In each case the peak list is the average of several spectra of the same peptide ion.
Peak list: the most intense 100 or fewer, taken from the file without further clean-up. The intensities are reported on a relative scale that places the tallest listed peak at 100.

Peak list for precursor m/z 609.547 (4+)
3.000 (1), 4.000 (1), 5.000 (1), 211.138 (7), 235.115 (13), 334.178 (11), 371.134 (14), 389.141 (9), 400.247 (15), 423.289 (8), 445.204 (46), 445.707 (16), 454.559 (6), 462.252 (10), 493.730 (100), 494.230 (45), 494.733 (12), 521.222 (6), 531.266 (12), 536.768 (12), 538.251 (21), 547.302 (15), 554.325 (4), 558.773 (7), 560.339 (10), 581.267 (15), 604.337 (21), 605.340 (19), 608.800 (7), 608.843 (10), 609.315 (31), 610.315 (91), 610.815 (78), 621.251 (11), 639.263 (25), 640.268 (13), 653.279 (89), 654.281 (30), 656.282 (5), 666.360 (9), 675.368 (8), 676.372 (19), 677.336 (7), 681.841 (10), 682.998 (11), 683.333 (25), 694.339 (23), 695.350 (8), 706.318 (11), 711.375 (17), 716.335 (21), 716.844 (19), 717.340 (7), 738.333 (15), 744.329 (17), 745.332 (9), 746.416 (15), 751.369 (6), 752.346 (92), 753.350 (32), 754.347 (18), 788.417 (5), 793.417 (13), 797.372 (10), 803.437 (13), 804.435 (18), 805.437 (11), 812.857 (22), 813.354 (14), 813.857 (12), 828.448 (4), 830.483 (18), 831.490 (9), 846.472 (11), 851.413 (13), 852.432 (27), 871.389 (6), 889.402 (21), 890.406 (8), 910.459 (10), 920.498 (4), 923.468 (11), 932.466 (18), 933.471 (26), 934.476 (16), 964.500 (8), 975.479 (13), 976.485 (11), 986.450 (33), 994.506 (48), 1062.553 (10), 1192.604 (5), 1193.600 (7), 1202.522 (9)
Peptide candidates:
1) QEMPLLVHGEVTDPHVDTFDR (high, 99%)
Elemental formula: C106H163N29O35S
Calculated monoisotopic mass: 2434.1587 Da
Backbone bonds with an ion: 10 of 20
Residues whose order the peaks leave open: Q1-M3, L5-V7, G9-V11, T12-D13, T18-R21
Fragment assignments: PL internal at 211.138; PH internal at 235.115; PHV internal at 334.178; b3-18 at 371.134; b3 at 389.141; PLLV internal at 423.289; y7^2 at 445.204; y7^2 iso1 at 445.707; y8^2 at 493.730; y8^2 iso1 at 494.230; y8^2 iso2 at 494.733; y4-17 at 521.222; y4 at 538.251; b10-18^2 at 558.773; PLLVH internal at 560.339; b5-18 at 581.267; y5 at 653.279; y5 iso1 at 654.281; y18^3 at 682.998; y18^3 iso1 at 683.333; b13-18^2 at 716.335; b13-18^2 iso1 at 716.844; b13-18^2 iso2 at 717.340; y13^2 at 744.329; y6 at 752.346; y6 iso1 at 753.350; y6 iso2 at 754.347; b7-18 at 793.417; y14^2 at 812.857; y14^2 iso1 at 813.354; y14^2 iso2 at 813.857; y7-18 at 871.389; y7 at 889.402; y7 iso1 at 890.406; y17^2 at 975.479; y8 at 986.450; y10 at 1202.522

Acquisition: Material from Zea mays was analysed. The method of fragmentation was CID.